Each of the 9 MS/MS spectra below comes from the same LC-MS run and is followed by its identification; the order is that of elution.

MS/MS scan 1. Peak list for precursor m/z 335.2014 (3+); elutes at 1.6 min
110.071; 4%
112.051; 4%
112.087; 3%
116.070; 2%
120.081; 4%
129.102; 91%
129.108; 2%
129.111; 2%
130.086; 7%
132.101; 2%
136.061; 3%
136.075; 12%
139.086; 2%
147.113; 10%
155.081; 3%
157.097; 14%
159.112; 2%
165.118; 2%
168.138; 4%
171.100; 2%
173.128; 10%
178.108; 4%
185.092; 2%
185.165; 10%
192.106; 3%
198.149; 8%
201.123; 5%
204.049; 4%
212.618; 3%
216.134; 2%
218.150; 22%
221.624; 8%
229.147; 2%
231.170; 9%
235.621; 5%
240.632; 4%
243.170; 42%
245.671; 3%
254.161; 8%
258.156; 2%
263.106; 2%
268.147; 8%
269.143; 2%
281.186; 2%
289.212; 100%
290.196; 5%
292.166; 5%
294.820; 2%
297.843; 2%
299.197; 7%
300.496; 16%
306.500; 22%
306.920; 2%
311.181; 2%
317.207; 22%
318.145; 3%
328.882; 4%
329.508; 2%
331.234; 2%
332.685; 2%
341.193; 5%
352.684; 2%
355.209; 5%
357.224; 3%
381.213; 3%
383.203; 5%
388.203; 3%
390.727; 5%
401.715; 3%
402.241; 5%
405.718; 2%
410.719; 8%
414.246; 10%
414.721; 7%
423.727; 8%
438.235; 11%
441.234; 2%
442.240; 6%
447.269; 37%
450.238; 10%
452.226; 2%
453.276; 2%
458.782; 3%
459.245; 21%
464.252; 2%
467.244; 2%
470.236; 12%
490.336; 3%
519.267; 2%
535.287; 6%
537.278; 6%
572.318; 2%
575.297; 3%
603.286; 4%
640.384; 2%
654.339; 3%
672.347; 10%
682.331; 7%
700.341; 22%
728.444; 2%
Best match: SLRQSTIAK, probability 90%
Modifications: none; Monoisotopic mass: 1002.5822 Da; Share of listed intensity explained: 21%
Interpreted peaks:
y(1)	147.113
y(2)	218.150
y(3)	331.234
y(7)^2+	402.241
y(8)^2+	458.782
b(2)	201.123
b(3)	357.224
b(5)	572.318
y(1)-18	129.102
y(1)-17	130.086
a(2)	173.128
imm R-17	112.087
Likely co-fragmented peptide: SPREPGYKA/3 at m/z 335.51, with b(2) 185.092, b(3) 341.193, y(3) 381.213, y(4) 438.235, b(4) 470.236, y(5) 535.287

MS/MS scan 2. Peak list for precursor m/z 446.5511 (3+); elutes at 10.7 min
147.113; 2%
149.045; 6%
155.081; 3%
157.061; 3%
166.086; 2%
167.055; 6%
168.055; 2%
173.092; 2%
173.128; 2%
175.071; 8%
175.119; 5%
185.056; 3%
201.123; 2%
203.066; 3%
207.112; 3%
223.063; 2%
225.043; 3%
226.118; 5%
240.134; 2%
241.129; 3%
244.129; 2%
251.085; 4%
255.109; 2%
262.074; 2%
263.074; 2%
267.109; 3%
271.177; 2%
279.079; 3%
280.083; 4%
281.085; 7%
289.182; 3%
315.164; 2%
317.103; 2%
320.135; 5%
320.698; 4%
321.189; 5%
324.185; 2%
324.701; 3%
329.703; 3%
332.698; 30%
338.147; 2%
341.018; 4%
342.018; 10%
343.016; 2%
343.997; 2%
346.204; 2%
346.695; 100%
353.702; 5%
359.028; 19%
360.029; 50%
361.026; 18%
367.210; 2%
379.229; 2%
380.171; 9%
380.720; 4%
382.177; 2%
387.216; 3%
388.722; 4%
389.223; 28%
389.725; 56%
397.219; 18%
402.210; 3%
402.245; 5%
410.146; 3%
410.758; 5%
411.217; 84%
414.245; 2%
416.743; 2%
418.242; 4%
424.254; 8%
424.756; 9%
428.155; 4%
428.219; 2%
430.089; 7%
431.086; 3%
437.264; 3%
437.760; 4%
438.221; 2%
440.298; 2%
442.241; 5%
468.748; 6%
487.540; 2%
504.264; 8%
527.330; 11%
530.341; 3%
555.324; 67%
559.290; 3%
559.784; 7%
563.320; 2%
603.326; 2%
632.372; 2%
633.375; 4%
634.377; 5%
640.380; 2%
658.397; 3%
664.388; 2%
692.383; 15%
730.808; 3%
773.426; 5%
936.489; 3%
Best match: NESAYDQKNIR, probability 90%
Modifications: none; Monoisotopic mass: 1336.6371 Da; Share of listed intensity explained: 6%
Interpreted peaks:
y(1)	175.119
y(3)	402.245
y(4)	530.341
y(5)	658.397
y(5)^2+	329.703
y(6)	773.426
y(6)^2+	387.216
y(7)	936.489
y(7)^2+	468.748
y(8)^2+	504.264
y(2)-17	271.177
y(5)-17^2+	321.189

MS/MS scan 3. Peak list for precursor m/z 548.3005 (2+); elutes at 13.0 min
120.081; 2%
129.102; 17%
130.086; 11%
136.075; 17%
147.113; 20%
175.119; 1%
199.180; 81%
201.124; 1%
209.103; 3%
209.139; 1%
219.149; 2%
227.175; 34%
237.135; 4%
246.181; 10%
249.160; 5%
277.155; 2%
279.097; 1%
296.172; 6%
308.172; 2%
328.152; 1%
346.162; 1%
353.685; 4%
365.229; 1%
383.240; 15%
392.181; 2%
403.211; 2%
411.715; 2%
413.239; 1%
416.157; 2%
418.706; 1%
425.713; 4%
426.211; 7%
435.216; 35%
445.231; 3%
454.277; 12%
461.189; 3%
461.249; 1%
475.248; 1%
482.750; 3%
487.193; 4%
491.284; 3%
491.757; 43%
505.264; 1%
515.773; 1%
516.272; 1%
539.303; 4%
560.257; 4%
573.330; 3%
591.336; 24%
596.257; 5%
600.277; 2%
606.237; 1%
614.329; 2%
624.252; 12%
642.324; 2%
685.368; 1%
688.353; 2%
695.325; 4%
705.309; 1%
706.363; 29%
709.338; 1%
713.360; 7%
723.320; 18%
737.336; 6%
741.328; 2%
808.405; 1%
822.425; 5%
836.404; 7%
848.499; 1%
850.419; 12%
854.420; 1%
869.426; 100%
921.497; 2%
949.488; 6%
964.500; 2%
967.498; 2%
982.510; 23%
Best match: ILYDHAHVK, probability 99%
Modifications: none; Monoisotopic mass: 1094.5873 Da; Share of listed intensity explained: 86%
Interpreted peaks:
y(1)	147.113
y(2)	246.181
y(3)	383.240
y(4)	454.277
y(5)	591.336
y(5)^2+	296.172
y(6)	706.363
y(6)^2+	353.685
y(7)	869.426
y(7)^2+	435.216
y(8)	982.510
y(8)^2+	491.757
b(2)	227.175
b(4)	505.264
b(5)	642.324
b(6)	713.360
b(7)	850.419
b(7)^2+	425.713
b(8)	949.488
b(8)^2+	475.248
y(1)-18	129.102
y(1)-17	130.086
y(3)-18	365.229
y(6)-18	688.353
y(7)-18^2+	426.211
y(8)-18	964.500
y(8)-18^2+	482.750
a(2)	199.180
a(5)	614.329
a(6)	685.368
a(7)	822.425
a(8)	921.497
internal HA	209.103
internal HV-28	209.139
internal HV	237.135
internal LY-28	249.160
internal LY	277.155
internal YD	279.097
internal AHV	308.172
internal HAH	346.162
internal LYD	392.181
internal YDH	416.157
internal HAHV	445.231
internal DHAH	461.189
internal YDHA	487.193
imm Y	136.075

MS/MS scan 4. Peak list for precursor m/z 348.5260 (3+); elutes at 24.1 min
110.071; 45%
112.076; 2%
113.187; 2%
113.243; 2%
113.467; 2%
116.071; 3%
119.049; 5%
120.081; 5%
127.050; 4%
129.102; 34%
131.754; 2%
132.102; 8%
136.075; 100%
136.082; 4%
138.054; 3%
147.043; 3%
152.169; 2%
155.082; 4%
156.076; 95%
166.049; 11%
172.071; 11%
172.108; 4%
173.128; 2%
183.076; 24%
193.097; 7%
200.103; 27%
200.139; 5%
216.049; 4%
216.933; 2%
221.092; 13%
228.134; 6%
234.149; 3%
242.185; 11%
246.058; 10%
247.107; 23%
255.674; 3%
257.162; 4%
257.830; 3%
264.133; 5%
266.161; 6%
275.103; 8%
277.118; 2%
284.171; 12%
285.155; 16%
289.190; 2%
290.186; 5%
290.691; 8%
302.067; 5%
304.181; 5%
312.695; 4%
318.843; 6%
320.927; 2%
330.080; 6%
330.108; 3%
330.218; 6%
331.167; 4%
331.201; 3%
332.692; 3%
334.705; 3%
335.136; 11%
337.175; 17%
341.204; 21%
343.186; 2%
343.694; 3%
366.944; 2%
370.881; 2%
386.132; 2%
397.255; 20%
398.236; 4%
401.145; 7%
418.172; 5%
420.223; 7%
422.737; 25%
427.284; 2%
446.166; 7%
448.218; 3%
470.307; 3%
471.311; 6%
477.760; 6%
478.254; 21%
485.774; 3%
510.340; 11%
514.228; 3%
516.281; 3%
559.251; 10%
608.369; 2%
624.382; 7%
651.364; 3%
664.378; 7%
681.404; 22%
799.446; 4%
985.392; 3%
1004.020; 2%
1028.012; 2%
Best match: AQYGNILKH, probability 99%
Modifications: none; Monoisotopic mass: 1042.5560 Da; Share of listed intensity explained: 63%
Interpreted peaks:
y(1)	156.076
y(2)	284.171
y(3)	397.255
y(4)	510.340
y(4)^2+	255.674
y(5)	624.382
y(5)^2+	312.695
y(6)	681.404
y(6)^2+	341.204
y(7)^2+	422.737
b(2)	200.103
y(2)-18	266.161
y(5)-17^2+	304.181
y(6)-17	664.378
y(6)-17^2+	332.692
y(8)-17^2+	478.254
b(2)-17	183.076
a(2)	172.108
internal GN	172.071
internal YG-28	193.097
internal NI-28	200.139
internal YG	221.092
internal NI	228.134
internal LK	242.185
internal GNI	285.155
internal YGN	335.136
internal GNIL	398.236
internal YGNI	448.218
imm H	110.071
imm Y	136.075

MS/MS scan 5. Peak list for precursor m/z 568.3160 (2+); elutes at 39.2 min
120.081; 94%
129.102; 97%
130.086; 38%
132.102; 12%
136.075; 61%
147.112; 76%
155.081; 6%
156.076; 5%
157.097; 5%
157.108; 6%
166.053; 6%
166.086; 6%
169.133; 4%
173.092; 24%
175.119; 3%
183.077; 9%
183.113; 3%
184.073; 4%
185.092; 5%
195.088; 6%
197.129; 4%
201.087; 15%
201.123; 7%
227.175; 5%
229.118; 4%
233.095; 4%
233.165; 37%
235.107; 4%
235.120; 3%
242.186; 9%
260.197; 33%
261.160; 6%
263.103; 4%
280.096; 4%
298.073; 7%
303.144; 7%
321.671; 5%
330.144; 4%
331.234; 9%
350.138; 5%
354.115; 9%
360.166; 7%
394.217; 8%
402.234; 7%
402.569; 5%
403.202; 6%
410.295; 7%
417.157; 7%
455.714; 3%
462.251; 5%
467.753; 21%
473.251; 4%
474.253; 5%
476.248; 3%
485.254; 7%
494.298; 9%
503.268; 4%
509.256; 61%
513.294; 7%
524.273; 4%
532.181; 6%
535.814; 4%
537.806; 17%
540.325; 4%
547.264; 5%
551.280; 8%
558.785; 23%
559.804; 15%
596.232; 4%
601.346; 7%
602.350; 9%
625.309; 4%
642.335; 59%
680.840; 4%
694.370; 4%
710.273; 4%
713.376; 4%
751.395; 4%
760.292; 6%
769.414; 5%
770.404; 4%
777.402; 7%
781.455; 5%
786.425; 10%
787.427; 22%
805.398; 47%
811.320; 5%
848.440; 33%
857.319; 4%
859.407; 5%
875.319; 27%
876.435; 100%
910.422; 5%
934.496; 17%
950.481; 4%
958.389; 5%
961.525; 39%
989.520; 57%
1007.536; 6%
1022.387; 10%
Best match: RVWAEYALK, probability 99%
Modifications: none; Monoisotopic mass: 1134.6186 Da; Share of listed intensity explained: 50%
Interpreted peaks:
y(1)	147.112
y(2)	260.197
y(3)	331.234
y(4)	494.298
y(6)	694.370
b(4)	513.294
b(5)	642.335
b(5)^2+	321.671
b(6)	805.398
b(6)^2+	403.202
b(7)	876.435
b(8)	989.520
y(1)-18	129.102
y(1)-17	130.086
y(2)-18	242.186
b(5)-17	625.309
b(7)-17	859.407
a(6)	777.402
a(7)	848.440
a(8)	961.525
parent-17^2+	559.804
imm Y	136.075
Likely co-fragmented peptide: EAFGQKIGHF/2 at m/z 567.29, with y(1) 166.086, b(2) 201.087, y(2) 303.144, y(3) 360.166, y(4) 473.251, y(5) 601.346, y(7) 786.425

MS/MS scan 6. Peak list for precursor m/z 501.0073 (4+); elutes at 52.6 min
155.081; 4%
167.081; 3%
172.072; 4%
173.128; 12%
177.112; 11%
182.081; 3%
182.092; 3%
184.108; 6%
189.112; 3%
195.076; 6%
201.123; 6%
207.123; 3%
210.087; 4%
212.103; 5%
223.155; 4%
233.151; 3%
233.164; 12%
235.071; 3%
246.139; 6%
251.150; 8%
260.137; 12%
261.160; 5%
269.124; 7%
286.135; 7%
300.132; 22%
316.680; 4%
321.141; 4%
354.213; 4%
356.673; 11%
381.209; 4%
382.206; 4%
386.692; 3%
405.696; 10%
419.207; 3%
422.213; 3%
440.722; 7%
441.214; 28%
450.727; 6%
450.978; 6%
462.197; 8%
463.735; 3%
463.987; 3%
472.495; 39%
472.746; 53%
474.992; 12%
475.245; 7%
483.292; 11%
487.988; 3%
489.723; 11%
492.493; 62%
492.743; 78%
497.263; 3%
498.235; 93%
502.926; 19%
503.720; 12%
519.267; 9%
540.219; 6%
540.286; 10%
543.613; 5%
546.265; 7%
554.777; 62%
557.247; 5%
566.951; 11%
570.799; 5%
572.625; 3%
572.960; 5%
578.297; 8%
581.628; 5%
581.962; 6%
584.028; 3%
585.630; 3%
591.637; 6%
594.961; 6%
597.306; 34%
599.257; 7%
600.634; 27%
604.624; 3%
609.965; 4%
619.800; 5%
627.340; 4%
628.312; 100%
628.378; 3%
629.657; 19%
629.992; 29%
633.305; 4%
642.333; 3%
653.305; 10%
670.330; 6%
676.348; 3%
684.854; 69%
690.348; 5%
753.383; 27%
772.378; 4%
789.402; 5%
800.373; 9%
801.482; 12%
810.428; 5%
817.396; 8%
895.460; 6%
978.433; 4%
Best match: NPGNLHLFINAYNSRRD, probability 99%
Modifications: none; Monoisotopic mass: 1999.9977 Da; Share of listed intensity explained: 55%
Interpreted peaks:
y(6)^2+	405.696
y(7)^2+	441.214
y(8)^2+	498.235
y(9)^2+	554.777
y(10)^2+	628.312
y(10)^3+	419.207
y(11)^2+	684.854
y(12)^2+	753.383
y(13)^3+	540.286
y(14)^3+	578.297
y(15)^2+	895.460
y(15)^3+	597.306
y(16)^3+	629.657
y(16)^4+	472.495
b(2)	212.103
b(3)	269.124
b(6)	633.305
y(8)-17	978.433
y(8)-17^2+	489.723
y(9)-17^2+	546.265
y(10)-17^2+	619.800
b(2)-17	195.076
a(2)	184.108
internal PG	155.081
internal GN	172.072
internal LH-28	223.155
internal LF-28	233.164
internal LH	251.150
internal LF	261.160
internal PGNL	382.206
internal GNLH	422.213
internal PGNLH	519.267
y(16)^4+ iso1	472.746
y(16)^3+ iso1	629.992

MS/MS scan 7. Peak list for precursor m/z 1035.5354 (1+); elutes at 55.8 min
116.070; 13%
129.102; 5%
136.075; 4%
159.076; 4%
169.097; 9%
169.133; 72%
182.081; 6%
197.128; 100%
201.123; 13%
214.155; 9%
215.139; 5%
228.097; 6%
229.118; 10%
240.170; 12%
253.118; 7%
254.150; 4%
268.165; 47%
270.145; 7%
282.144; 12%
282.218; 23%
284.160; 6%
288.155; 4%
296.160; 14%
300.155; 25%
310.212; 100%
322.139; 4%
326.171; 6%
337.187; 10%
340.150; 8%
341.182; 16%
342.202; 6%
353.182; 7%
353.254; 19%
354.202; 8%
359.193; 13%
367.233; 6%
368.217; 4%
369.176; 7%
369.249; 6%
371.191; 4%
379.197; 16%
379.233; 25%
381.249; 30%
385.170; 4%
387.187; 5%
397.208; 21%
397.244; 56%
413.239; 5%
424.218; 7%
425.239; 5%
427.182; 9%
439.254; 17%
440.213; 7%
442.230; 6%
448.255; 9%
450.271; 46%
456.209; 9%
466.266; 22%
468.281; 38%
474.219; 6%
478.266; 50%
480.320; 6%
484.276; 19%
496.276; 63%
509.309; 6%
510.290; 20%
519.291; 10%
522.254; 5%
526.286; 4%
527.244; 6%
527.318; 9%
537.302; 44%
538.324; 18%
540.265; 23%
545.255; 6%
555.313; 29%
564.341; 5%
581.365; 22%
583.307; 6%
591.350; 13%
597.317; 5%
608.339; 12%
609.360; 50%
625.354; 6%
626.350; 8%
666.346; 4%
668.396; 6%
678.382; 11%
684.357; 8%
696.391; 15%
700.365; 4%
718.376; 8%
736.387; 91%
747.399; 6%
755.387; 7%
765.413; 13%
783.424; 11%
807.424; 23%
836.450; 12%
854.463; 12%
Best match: EVAPVISSAY, probability 99%
Modifications: none; Monoisotopic mass: 1034.5284 Da; Share of listed intensity explained: 53%
Interpreted peaks:
y(1)	182.081
y(2)	253.118
y(3)	340.150
y(4)	427.182
y(5)	540.265
y(7)	736.387
y(8)	807.424
b(2)	229.118
b(3)	300.155
b(4)	397.208
b(5)	496.276
b(6)	609.360
b(7)	696.391
b(8)	783.424
b(9)	854.463
y(3)-18	322.139
y(5)-18	522.254
y(7)-18	718.376
b(5)-18	478.266
b(6)-18	591.350
b(7)-18	678.382
b(8)-18	765.413
b(9)-18	836.450
a(2)	201.123
a(5)	468.281
a(6)	581.365
a(7)	668.396
internal VAP	268.165
internal ISS-18	270.145
internal ISS	288.155
internal PVI	310.212
internal ISSA	359.193
internal VAPV	367.233
internal APVI	381.249
internal PVIS	397.244
internal PVISS	484.276
internal PVISSA	555.313
imm Y	136.075

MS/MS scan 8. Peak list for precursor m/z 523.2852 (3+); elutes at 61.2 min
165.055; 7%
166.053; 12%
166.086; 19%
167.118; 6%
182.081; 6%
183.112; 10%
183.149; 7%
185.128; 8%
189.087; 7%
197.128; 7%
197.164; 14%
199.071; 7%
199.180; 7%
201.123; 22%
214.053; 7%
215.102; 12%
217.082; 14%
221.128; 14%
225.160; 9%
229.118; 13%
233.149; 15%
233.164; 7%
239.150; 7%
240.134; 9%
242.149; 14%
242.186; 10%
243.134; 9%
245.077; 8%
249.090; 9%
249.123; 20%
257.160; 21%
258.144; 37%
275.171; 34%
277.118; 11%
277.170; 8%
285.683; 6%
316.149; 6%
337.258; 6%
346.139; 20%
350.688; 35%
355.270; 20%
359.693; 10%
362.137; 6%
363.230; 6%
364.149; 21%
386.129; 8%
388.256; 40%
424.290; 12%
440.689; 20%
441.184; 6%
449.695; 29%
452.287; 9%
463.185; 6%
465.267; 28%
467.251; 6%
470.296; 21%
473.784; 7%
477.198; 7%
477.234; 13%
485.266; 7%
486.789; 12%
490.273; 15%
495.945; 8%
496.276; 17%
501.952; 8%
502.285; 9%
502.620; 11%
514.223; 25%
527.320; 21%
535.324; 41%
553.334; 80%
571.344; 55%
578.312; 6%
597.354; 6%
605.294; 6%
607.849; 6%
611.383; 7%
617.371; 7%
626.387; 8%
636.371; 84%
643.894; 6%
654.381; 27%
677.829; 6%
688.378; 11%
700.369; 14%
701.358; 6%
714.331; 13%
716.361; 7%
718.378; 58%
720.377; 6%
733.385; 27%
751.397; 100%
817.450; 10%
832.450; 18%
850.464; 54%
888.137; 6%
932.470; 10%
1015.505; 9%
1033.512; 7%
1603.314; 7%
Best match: KLLDTM[Oxidation]VDTFLQK, probability 99%
Modifications: oxidation on M6; Monoisotopic mass: 1566.8327 Da; Share of listed intensity explained: 69%
Interpreted peaks:
y(2)	275.171
y(3)	388.256
y(4)	535.324
y(5)	636.371
y(6)	751.397
y(7)	850.464
y(12)^2+	720.377
b(2)	242.186
b(3)	355.270
b(4)	470.296
b(5)	571.344
b(6)	718.378
b(6)^2+	359.693
b(7)	817.450
b(8)	932.470
b(9)	1033.512
y(2)-18	257.160
y(2)-17	258.144
y(6)-18	733.385
y(7)-18	832.450
y(12)-64^2+	688.378
b(2)-17	225.160
b(3)-18	337.258
b(4)-18	452.287
b(5)-18	553.334
b(5)-18^2+	277.170
b(6)-64	654.381
b(6)-18	700.369
b(6)-17	701.358
b(6)-18^2+	350.688
b(9)-18	1015.505
parent-64^3+	501.952
internal DT-28	189.087
internal DT-18	199.071
internal LD-28	201.123
internal VD	215.102
internal DT	217.082
internal TF-28	221.128
internal LD	229.118
internal LQ	242.149
internal TM[Oxidation]	249.090
internal TF	249.123
internal VDT	316.149
internal DTF-18	346.139
internal M[Oxidation]VD	362.137
internal DTF	364.149
internal DTM[Oxidation]V	463.185
internal LDTM[Oxidation]	477.198
internal DTFL	477.234
parent-64^3+ iso1	502.285
parent-64^3+ iso2	502.620

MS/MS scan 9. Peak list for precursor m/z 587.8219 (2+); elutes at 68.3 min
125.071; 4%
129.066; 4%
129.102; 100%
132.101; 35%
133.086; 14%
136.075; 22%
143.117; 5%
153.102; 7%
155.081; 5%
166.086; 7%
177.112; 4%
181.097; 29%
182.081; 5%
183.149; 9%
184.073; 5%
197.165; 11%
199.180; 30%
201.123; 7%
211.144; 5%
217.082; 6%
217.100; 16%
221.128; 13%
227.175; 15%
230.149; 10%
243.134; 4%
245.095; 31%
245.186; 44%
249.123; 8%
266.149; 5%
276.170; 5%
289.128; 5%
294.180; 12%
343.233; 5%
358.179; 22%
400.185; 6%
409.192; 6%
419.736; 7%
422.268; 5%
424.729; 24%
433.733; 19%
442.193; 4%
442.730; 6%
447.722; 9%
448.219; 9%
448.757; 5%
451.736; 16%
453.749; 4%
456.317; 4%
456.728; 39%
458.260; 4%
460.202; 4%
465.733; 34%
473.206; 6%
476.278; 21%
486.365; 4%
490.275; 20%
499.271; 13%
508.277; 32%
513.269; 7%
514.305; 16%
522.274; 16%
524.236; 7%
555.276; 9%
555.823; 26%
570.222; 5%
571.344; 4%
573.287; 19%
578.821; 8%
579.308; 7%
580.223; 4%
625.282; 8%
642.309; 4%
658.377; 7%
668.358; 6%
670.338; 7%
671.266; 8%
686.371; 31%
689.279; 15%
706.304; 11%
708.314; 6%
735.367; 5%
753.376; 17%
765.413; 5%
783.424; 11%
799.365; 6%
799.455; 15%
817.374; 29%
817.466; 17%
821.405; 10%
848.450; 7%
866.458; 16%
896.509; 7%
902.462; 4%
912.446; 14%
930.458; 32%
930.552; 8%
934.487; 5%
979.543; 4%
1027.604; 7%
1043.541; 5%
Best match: M[Oxidation]PLDDTKLII, probability 99%
Modifications: oxidation on M1; Monoisotopic mass: 1173.6315 Da; Share of listed intensity explained: 49%
Interpreted peaks:
y(1)	132.101
y(2)	245.186
y(4)	486.365
y(7)	817.466
y(8)	930.552
y(9)	1027.604
y(9)^2+	514.305
b(2)	245.095
b(3)	358.179
b(4)	473.206
b(6)	689.279
b(7)	817.374
b(7)^2+	409.192
b(8)	930.458
b(8)^2+	465.733
b(9)	1043.541
b(9)^2+	522.274
y(2)-18	227.175
y(7)-18	799.455
b(2)-64	181.097
b(3)-64	294.180
b(5)-64	524.236
b(5)-18	570.222
b(6)-64	625.282
b(6)-18	671.266
b(7)-64	753.376
b(7)-18	799.365
b(7)-18^2+	400.185
b(8)-64	866.458
b(8)-18	912.446
b(8)-18^2+	456.728
b(9)-64	979.543
b(9)-18^2+	513.269
a(2)	217.100
a(8)	902.462
parent-64^2+	555.823
parent-18^2+	578.821
parent-17^2+	579.308
internal TKL	343.233
internal TKLI	456.317
internal DTKL	458.260
internal DDTK	460.202
internal PLDDTK	670.338

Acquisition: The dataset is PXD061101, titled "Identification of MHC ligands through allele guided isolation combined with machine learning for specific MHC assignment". The sample is from Homo sapiens. Experimental condition: strain: LP-1; material: cell line MHC class I immunopeptides; extract: 50% acetonitrile C18 elution. The peptides under study were measured in the absence of a protease digestion step. Data were collected with HCD fragmentation on Q Exactive.